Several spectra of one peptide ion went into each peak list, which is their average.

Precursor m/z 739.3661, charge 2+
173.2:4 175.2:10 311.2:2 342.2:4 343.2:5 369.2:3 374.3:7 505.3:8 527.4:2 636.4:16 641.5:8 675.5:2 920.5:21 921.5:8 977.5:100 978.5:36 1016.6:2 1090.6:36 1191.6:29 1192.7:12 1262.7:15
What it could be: {"NTATIGGNIMMAQR": "near certain"}
Molecular formula: C59H104N20O20S2
Share of listed intensity explained: 90%
Bonds covered: 9 of 13
Protein match: Indole-3-acetaldehyde oxidase (AO1, O23887)
Species: Zea mays
Residues the ladder does not order: N1-T2, G7-I9, A12-Q13
Explained peaks: {"y1": 175.2, "y3": 374.3, "y4": 505.3, "y5": 636.4, "y8": 920.5, "y9": 977.5, "y10": 1090.6, "y11": 1191.6, "y12": 1262.7, "y8 iso1": 921.5, "y9 iso1": 978.5, "y11 iso1": 1192.7}

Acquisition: Material from Zea mays was analysed. Fragmentation mode: HCD. Fragment tolerance: 0.5 m/z.